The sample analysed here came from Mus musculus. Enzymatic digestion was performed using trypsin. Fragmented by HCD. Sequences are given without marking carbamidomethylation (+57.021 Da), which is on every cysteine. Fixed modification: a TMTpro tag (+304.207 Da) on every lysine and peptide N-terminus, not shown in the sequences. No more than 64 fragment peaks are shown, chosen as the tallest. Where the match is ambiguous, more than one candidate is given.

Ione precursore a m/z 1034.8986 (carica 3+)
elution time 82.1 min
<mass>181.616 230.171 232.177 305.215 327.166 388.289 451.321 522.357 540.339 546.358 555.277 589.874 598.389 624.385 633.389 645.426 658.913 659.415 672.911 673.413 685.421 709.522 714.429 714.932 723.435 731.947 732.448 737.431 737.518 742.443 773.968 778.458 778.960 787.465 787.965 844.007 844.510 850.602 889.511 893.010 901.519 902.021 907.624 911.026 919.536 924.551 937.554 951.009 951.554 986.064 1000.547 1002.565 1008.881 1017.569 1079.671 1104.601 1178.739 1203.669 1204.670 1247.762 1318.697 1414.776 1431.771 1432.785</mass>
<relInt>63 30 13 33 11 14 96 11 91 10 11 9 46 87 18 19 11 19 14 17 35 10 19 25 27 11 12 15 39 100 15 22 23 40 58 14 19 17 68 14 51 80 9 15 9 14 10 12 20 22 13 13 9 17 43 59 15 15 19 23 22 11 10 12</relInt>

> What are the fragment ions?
{"y1": 451.321, "y2": 598.389, "y3": 685.421, "y4": 742.443, "y5": 889.511, "y6": 1017.569, "y7": 1104.601, "y8": 1203.669, "y9": 1318.697, "y10": 1431.771, "b1": 737.518, "b2": 850.602, "b3": 907.624, "b5": 1079.671, "b5++": 540.339, "b6": 1178.739, "b6++": 589.874, "y6-NH3": 1000.547, "b7-H3PO4": 1247.762, "b7-H3PO4++": 624.385, "b8-H3PO4++": 672.911, "b9-H3PO4++": 723.435, "b10-H3PO4++": 787.465, "b11-H3PO4++": 844.007, "b12-H3PO4++": 901.519, "a1": 709.522, "internal-PTQ": 327.166, "internal-PTQID": 555.277, "whole tag": 305.215, "b8-H3PO4++ M+1": 673.413, "b10-H3PO4++ M+1": 787.965, "b11-H3PO4++ M+1": 844.510, "b12-H3PO4++ M+1": 902.021, "y8 M+1": 1204.670, "y10 M+1": 1432.785}

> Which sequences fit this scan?
* KLGGDVS[Phospho]PTQIDVSQFGSFK [secure]

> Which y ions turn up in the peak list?
y1, y2, y3, y4, y5, y6, y7, y8, y9 and y10.